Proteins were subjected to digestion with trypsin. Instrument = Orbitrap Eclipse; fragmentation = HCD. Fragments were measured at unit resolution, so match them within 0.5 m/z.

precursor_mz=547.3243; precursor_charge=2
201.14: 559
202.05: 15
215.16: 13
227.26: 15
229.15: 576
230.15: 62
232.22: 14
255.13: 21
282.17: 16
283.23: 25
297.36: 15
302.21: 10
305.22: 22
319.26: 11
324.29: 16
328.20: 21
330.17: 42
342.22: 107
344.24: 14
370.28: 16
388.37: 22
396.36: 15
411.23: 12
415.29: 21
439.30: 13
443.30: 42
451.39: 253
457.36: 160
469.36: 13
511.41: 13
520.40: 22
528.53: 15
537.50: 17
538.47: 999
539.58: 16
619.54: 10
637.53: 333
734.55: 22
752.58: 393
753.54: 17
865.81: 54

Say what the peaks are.
y1 +K[TMTpro] 451.39
y3 +VS 637.53
y4 +D 752.58
y5 +L 865.81
b2 +DL 229.15
b3 +L 342.22
b4 +D 457.36
y2-H2O 520.40
y4-H2O 734.55
a2 201.14
y4 isotope 753.54

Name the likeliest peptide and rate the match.
DLLDVSK[TMTpro] - 99%

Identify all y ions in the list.
y1, y3, y4 and y5.

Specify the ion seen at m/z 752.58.
The m/z 752.58 peak is y4, meaning the last 4 residues (DVSK), charge 1+.

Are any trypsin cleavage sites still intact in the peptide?
Count: 0.

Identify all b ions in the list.
b2, b3 and b4.